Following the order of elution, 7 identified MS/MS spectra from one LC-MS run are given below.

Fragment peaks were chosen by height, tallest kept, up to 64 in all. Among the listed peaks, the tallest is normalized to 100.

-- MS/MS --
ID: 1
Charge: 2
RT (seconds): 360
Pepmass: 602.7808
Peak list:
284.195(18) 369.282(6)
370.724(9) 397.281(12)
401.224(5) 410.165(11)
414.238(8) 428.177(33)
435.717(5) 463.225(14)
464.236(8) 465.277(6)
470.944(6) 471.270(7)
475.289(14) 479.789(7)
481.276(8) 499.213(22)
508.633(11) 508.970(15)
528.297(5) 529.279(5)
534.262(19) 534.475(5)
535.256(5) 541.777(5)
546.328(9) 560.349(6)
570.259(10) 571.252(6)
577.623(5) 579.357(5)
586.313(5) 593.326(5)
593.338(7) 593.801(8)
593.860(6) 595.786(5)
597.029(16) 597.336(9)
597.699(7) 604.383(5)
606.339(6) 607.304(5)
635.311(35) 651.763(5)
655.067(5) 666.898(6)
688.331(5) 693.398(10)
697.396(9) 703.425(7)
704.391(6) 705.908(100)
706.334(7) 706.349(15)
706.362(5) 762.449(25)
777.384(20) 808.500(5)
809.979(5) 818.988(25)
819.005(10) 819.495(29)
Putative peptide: [-17.0265]-QSTQAATASSRN
Estimated confidence: 90%
Intensity explained: 24%
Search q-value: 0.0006
Peak assignments: 410.165 -> b4-H2O; 428.177 -> b4; 463.225 -> y4; 499.213 -> b5; 534.262 -> y5; 635.311 -> y6; 688.331 -> y7-H2O; 706.349 -> y7; 777.384 -> y8

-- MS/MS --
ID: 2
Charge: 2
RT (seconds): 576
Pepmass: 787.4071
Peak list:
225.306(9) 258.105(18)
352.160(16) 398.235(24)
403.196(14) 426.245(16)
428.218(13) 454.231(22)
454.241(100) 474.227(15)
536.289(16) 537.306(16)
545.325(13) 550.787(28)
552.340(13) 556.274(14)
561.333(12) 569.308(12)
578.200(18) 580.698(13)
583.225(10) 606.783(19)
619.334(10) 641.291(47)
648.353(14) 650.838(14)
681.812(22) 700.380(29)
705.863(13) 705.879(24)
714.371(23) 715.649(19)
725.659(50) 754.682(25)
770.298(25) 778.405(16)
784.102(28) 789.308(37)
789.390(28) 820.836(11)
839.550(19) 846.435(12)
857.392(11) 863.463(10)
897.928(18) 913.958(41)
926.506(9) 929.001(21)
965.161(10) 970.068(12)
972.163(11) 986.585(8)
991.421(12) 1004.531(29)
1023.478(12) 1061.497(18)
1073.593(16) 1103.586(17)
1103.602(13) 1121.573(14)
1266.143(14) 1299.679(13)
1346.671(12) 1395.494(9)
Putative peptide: RAPEPPPQQVAQQQ
Estimated confidence: 99%
Intensity explained: 24%
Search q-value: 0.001
Peak assignments: 258.105 -> y2-NH3; 403.196 -> y3; 426.245 -> a4; 454.241 -> b4; 474.227 -> y4; 550.787 -> b10(2+); 556.274 -> y5-NH3; 648.353 -> b6; 705.863 -> b13-NH3(2+); 714.371 -> b13(2+); 778.405 -> precursor-H2O(2+); 1299.679 -> b12; 1346.671 -> y12

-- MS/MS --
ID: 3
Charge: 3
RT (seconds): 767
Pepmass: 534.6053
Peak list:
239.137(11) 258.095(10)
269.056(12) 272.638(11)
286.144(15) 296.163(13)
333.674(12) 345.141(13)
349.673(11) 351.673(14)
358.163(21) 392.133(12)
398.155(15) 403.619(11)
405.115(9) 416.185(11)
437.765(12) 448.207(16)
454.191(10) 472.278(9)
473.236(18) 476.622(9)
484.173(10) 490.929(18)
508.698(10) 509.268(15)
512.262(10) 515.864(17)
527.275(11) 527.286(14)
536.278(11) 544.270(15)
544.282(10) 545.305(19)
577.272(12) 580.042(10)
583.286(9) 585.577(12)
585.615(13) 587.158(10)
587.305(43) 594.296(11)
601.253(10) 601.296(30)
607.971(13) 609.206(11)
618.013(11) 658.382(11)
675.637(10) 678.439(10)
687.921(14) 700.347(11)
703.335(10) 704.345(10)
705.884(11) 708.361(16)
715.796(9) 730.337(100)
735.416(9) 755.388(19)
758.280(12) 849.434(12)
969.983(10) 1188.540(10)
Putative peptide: KTNEAGEVDLEKTPA
Estimated confidence: 90%
Intensity explained: 31%
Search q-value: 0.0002
Peak assignments: 272.638 -> b5(2+); 345.141 -> int(TNE); 358.163 -> int(DLE); 472.278 -> int(LEKT); 473.236 -> b4; 527.286 -> y5-H2O; 544.270 -> b5; 583.286 -> b6-H2O; 601.296 -> b6; 658.382 -> y6; 708.361 -> b13(2+); 730.337 -> b7; 755.388 -> y7-H2O

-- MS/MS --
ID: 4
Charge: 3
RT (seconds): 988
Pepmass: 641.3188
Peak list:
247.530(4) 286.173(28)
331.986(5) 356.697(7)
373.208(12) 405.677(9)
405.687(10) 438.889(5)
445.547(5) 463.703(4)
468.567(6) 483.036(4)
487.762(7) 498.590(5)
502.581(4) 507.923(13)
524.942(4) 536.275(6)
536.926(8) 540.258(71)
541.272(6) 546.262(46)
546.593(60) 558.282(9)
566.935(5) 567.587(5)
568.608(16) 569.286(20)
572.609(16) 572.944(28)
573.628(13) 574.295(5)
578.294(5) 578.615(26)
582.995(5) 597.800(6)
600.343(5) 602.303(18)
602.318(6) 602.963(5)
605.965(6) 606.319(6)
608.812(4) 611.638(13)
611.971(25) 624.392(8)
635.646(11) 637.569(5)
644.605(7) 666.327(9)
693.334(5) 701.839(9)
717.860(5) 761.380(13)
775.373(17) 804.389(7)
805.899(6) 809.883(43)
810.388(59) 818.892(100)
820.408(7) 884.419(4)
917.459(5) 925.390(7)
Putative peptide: DHRTYHDLRHAFSPVA
Estimated confidence: 90%
Intensity explained: 36%
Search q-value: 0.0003
Peak assignments: 286.173 -> y3; 373.208 -> y4; 405.687 -> b6(2+); 558.282 -> int(HRTY); 597.800 -> b9(2+); 635.646 -> precursor-NH3(3+); 666.327 -> b10(2+); 693.334 -> b11-NH3(2+); 701.839 -> b11(2+); 775.373 -> b12(2+); 809.883 -> b13-H2O(2+); 810.388 -> b13-NH3(2+); 818.892 -> b13(2+); 925.390 -> b7

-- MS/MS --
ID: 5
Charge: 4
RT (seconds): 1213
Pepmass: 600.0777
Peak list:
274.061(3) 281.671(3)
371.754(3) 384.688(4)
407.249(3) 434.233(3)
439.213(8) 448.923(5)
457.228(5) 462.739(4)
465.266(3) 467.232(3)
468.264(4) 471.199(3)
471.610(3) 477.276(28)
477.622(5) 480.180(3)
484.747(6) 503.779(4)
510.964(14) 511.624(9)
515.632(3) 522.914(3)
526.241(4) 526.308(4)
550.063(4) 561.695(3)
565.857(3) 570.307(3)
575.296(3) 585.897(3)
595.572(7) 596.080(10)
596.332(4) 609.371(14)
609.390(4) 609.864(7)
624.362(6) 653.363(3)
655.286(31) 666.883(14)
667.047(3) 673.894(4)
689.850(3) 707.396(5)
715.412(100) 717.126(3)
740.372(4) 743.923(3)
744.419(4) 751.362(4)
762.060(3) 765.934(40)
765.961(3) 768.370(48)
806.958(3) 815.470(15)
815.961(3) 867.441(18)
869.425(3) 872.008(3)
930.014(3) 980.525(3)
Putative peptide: IHGMSELVTPDSSREKKRTLL
Estimated confidence: 99%
Intensity explained: 67%
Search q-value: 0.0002
Peak assignments: 384.688 -> b7(2+); 439.213 -> b4; 477.276 -> y12(3+); 484.747 -> b9(2+); 510.964 -> y13(3+); 526.241 -> b5; 565.857 -> y9(2+); 595.572 -> precursor-H2O(4+); 609.371 -> y10(2+); 655.286 -> b6; 666.883 -> y11(2+); 715.412 -> y12(2+); 740.372 -> a7; 765.934 -> y13(2+); 768.370 -> b7; 806.958 -> y14-NH3(2+); 815.470 -> y14(2+); 867.441 -> b8; 872.008 -> y15(2+)

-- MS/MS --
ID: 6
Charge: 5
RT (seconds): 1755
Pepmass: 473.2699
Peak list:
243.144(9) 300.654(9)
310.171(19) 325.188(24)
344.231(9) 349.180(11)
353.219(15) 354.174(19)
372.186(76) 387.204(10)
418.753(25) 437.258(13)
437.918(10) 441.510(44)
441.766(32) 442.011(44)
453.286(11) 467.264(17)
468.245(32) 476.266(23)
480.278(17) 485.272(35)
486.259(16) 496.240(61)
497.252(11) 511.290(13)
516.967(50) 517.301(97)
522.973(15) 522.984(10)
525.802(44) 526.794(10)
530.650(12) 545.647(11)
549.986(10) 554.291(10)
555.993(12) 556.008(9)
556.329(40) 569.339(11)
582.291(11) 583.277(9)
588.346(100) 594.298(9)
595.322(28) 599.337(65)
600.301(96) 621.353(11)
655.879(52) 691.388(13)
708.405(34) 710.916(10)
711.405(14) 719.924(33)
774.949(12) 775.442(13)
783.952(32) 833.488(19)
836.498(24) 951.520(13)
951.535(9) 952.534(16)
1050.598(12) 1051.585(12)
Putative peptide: NKELDPVQKLFVDKIREYK
Estimated confidence: 99%
Intensity explained: 64%
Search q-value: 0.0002
Peak assignments: 243.144 -> b2; 300.654 -> b5(2+); 310.171 -> y2; 325.188 -> int(PVQ); 349.180 -> b6(2+); 354.174 -> b3-H2O; 372.186 -> b3; 418.753 -> y6(2+); 453.286 -> int(PVQK); 467.264 -> b4-H2O; 468.245 -> b4-NH3; 476.266 -> y7(2+); 480.278 -> y11(3+); 485.272 -> b4; 486.259 -> int(KELD); 522.973 -> y12(3+); 525.802 -> y8(2+); 526.794 -> b9(2+); 555.993 -> y13(3+); 582.291 -> b5-H2O; 583.277 -> b5-NH3; 588.346 -> y14(3+); 595.322 -> y4; 599.337 -> y9(2+); 600.301 -> b5; 655.879 -> y10(2+); 691.388 -> y5-NH3; 708.405 -> y5; 710.916 -> y11-H2O(2+); 711.405 -> y11-NH3(2+); 719.924 -> y11(2+); 774.949 -> y12-H2O(2+); 775.442 -> y12-NH3(2+); 783.952 -> y12(2+); 833.488 -> y13(2+); 836.498 -> y6; 951.520 -> y7; 1050.598 -> y8; 1051.585 -> y17-H2O(2+)

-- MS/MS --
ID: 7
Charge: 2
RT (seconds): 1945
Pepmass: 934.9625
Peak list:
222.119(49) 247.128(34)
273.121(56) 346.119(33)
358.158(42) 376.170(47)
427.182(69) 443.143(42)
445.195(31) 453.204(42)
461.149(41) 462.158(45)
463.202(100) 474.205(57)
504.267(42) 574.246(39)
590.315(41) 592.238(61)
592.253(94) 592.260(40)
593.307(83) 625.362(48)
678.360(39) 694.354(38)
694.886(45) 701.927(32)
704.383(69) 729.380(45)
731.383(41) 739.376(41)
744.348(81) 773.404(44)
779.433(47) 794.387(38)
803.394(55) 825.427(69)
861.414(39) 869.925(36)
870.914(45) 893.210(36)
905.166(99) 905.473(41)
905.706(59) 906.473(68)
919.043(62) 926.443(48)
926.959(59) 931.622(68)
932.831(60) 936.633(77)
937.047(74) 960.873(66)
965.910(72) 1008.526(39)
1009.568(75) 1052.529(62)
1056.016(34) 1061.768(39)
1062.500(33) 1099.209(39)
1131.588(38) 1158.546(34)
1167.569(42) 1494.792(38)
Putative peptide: ASPSHLTLNSGLVESEDL
Estimated confidence: 90%
Intensity explained: 24%
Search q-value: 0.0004
Peak assignments: 247.128 -> y2; 358.158 -> y3-H2O; 376.170 -> y3; 445.195 -> y4-H2O; 461.149 -> int(ESED); 463.202 -> y4; 574.246 -> y5-H2O; 592.253 -> y5; 593.307 -> b6; 694.354 -> b7; 803.394 -> b16-NH3(2+); 861.414 -> y8; 926.443 -> precursor-NH3(2+); 1008.526 -> b10; 1062.500 -> y10; 1158.546 -> y11-NH3

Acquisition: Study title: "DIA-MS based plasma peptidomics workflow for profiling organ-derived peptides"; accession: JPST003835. The material is from Mus musculus. The sample: material: kidney; extract: endogenous peptide extract. Enzyme: none (no digestion step). Mass spectrometer: timsTOF HT.